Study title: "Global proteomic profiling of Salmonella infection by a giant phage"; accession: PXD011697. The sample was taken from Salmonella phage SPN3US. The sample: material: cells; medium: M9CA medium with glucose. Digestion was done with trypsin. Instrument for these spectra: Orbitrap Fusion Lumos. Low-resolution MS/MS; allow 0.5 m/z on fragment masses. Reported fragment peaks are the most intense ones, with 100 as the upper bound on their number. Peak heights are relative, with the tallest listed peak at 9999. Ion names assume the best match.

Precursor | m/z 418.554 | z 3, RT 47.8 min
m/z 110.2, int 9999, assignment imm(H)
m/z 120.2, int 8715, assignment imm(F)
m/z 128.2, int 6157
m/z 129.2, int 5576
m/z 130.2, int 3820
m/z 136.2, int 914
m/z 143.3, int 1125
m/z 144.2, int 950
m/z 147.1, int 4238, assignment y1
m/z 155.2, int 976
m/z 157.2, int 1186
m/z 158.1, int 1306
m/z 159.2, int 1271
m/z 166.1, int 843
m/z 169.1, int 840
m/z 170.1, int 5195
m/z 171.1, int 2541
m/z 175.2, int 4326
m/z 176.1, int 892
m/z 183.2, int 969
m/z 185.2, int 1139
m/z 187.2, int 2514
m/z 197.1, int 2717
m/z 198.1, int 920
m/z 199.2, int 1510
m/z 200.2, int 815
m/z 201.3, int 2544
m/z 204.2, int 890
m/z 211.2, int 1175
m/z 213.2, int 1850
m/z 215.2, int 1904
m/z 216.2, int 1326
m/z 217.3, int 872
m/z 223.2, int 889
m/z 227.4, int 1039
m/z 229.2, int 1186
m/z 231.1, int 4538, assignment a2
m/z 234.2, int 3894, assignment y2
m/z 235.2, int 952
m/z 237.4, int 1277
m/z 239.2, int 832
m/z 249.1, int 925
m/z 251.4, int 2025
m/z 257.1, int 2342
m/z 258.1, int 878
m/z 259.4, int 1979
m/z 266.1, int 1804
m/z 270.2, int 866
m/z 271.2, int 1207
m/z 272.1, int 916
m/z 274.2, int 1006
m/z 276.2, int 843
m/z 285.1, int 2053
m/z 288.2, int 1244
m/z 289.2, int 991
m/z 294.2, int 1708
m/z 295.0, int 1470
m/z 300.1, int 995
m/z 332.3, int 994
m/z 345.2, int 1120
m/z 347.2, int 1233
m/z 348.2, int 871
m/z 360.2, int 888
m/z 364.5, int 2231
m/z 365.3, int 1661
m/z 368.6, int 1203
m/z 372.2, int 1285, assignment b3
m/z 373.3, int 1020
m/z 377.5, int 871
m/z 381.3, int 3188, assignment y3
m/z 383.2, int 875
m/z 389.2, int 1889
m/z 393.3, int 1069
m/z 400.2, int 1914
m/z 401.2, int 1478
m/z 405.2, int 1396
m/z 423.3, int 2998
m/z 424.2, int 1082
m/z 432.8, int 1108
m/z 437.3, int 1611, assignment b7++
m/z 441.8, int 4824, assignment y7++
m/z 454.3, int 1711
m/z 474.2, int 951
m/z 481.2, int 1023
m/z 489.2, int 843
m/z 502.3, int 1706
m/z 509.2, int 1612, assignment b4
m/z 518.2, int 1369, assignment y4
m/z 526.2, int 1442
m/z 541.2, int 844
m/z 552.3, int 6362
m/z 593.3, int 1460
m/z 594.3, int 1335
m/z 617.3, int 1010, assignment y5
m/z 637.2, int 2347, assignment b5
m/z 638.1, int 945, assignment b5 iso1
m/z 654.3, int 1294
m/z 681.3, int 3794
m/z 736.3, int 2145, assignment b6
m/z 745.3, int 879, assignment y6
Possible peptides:
1. [Gln->pyro-Glu]-QFIHQVHFSK 99%
PTMs: cyclisation to pyroglutamate on the N-terminus
Monoisotopic mass: 1252.6353 Da
Matched intensity: 28%